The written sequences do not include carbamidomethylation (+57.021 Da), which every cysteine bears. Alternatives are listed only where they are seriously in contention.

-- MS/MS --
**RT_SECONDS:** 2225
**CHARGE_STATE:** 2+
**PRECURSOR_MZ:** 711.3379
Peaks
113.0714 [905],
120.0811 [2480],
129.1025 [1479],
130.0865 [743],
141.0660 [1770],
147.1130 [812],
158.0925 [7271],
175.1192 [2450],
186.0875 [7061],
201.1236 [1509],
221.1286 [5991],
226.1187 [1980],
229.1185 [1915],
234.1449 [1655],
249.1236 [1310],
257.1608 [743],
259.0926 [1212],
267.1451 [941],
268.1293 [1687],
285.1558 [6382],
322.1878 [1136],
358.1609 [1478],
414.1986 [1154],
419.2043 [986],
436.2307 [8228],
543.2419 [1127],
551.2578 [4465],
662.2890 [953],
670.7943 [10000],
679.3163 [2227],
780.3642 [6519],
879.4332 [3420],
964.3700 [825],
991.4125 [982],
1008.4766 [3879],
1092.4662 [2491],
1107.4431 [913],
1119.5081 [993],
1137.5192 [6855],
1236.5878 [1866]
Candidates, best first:
  NAVEEVTQN(+0.98)NFR | 0.98
Formula: C59H92N18O23 | Monoisotopic mass: 1420.6583 Da | Matched intensity: 71% | Bonds covered: 10 of 11 | Source protein: Inter-alpha-trypsin inhibitor heavy chain H4 (ITIH4, Q14624) | Organism: Homo sapiens | Precursor neutral mass: 1420.661 Da
Ions assigned: 175.12 (y1), 322.19 (y2), 436.23 (y3), 551.26 (y4), 679.32 (y5), 780.36 (y6), 879.43 (y7), 1008.48 (y8), 1137.52 (y9), 1236.59 (y10), 186.09 (b2), 285.16 (b3), 414.20 (b4), 543.24 (b5), 419.20 (y3-NH3), 662.29 (y5-NH3), 1119.51 (y9-H2O), 267.15 (b3-H2O), 268.13 (b3-NH3), 158.09 (a2), 257.16 (a3), 201.12 (VT internal), 229.12 (VE internal), 259.09 (EE internal), 358.16 (VEE internal), 120.08 (F immonium)

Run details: Organism of origin: Homo sapiens. Trypsin digestion, strong anion exchange enrichment with 0.4/0.8/1.6 M NaCl elution, chondroitinase ABC partial depolymerization; LC-MS/MS with HCD on Q Exactive (some on Orbitrap Fusion); variable collision energy and sodium adducts. Sample conditions: material: plasma; extract: strong anion exchange eluate, 0.4 M NaCl, chondroitinase ABC; method: Q Exactive, HCD. Fragmentation was done with HCD.